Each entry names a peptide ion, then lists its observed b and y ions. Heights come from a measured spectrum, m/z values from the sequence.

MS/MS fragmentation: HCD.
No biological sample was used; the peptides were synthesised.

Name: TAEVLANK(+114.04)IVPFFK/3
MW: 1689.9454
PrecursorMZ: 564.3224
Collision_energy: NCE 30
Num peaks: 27
147.113 8 y1
173.092 45 b2
269.655 3 y4(2+)
294.181 16 y2
302.135 19 b3
401.203 8 b4
441.250 6 y3
471.256 2 b8(2+)
496.800 7 y7(2+)
514.287 5 b5
538.302 100 y4
553.821 10 y8(2+)
585.324 3 b6
589.340 12 y9(2+)
637.371 38 y5
645.882 17 y10(2+)
695.416 7 y11(2+)
699.367 2 b7
750.455 25 y6
759.938 12 y12(2+)
795.456 5 y13(2+)
941.505 4 b8
992.593 6 y7
1054.589 2 b9
1106.636 8 y8
1177.673 10 y9
1290.757 3 y10

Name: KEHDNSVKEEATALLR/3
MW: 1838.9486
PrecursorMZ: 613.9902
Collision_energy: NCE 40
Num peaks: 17
175.119 100 y1
258.145 13 b2
288.203 37 y2
356.156 4 b6(2+)
395.204 11 b3
401.287 15 y3
472.324 24 y4
510.231 7 b4
515.798 7 y9(2+)
573.372 46 y5
644.409 59 y6
711.306 13 b6
773.452 52 y7
810.374 15 b7
902.494 61 y8
1030.589 26 y9
1330.733 7 y12

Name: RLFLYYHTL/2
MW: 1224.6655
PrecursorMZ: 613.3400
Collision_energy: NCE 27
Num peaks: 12
233.150 17 y2
370.208 17 y3
417.261 2 b3
497.269 74 b7(2+)
530.345 7 b4
533.272 5 y4
547.793 94 b8(2+)
693.408 23 b5
696.335 2 y5
856.472 100 b6
956.488 2 y7
993.531 27 b7

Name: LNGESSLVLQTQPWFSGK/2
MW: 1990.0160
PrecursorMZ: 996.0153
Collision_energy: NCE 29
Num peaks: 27
147.113 3 y1
204.134 9 y2
228.134 12 b2
285.156 9 b3
291.166 31 y3
414.198 8 b4
438.235 24 y4
501.230 2 b5
588.262 5 b6
596.311 1 y10(2+)
624.314 8 y5
701.346 7 b7
721.367 100 y6
800.415 9 b8
849.425 6 y7
913.499 5 b9
950.473 31 y8
1041.557 2 b10
1078.532 22 y9
1142.605 2 b11
1191.616 56 y10
1270.664 2 b12
1290.684 30 y11
1403.768 8 y12
1490.800 7 y13
1577.832 9 y14
1763.896 1 y16

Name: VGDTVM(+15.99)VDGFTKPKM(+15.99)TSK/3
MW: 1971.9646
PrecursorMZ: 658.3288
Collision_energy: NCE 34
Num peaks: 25
147.113 22 y1
157.097 45 b2
234.145 16 y2
272.124 53 b3
335.193 17 y3
354.191 3 y6(2+)
373.172 45 b4
418.239 14 y7(2+)
472.240 8 b5
482.228 15 y4
570.808 28 y10(2+)
610.323 6 y5
628.321 35 y11(2+)
677.855 49 y12(2+)
707.376 100 y6
751.373 96 y13(2+)
800.907 34 y14(2+)
835.471 16 y7
851.431 20 y15(2+)
908.945 12 y16(2+)
936.518 23 y8
937.455 38 y17(2+)
1140.608 29 y10
1255.635 29 y11
1354.703 13 y12

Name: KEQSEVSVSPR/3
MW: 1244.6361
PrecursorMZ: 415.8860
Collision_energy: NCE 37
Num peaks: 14
136.589 1 y2(2+)
175.119 30 y1
258.145 8 b2
272.172 24 y2
359.204 67 y3
386.203 9 b3
387.211 1 y7(2+)
458.272 40 y4
473.235 9 b4
545.304 100 y5
602.278 26 b5
644.373 10 y6
701.346 3 b6
788.378 2 b7

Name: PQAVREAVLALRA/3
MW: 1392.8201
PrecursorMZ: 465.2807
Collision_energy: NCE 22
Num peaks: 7
226.119 29 b2
376.706 14 b7(2+)
426.240 29 b8(2+)
430.277 14 y4
543.361 14 y5
584.862 100 y11(2+)
648.891 57 y12(2+)

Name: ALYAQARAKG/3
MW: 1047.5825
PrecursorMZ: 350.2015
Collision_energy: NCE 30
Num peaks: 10
185.128 20 b2
204.134 4 y2
315.688 15 y6(2+)
351.206 46 y7(2+)
431.272 7 y4
432.738 25 y8(2+)
502.310 50 y5
630.368 87 y6
701.405 100 y7
864.469 8 y8

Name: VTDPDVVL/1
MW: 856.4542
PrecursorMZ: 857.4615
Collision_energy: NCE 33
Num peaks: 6
201.123 6 b2
316.150 24 b3
528.230 73 b5
542.318 34 y5
627.298 100 b6
726.367 19 b7